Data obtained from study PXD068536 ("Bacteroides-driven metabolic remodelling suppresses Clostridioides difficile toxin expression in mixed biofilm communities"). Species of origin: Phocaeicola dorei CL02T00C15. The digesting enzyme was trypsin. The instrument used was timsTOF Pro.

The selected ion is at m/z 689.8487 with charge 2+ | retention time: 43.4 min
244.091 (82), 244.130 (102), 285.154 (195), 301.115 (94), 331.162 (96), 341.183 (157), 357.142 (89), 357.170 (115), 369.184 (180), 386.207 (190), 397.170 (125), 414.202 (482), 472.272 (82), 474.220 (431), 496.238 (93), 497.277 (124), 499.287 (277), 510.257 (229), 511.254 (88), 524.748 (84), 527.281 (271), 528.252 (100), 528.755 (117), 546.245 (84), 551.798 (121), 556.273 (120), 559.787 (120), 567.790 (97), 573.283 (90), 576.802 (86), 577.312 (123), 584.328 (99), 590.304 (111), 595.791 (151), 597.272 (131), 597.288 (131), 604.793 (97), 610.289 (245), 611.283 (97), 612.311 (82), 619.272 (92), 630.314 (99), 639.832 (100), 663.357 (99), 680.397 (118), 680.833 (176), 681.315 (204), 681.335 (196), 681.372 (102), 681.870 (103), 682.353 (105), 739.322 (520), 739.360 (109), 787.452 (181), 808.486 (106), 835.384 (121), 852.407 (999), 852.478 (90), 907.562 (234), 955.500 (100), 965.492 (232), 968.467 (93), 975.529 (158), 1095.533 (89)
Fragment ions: 496.238 is y4; 739.322 is y6; 852.407 is y7; 965.492 is y8; 604.793 is y10(2+); 285.154 is b3; 414.202 is b4; 527.281 is b5; 331.162 is y3-H2O; 835.384 is y7-NH3; 595.791 is y10-H2O(2+); 397.170 is b4-NH3; 510.257 is b5-NH3; 499.287 is a5; 680.833 is precursor-H2O(2+); 681.335 is precursor-NH3(2+); 244.091 is int NE; 301.115 is int GNE
Candidate: LGNEILENFDSK
Match confidence: confident
Precursor mass error: +3.8 ppm
Explained intensity: 43%
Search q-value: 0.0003
Observed mass: 1377.683 Da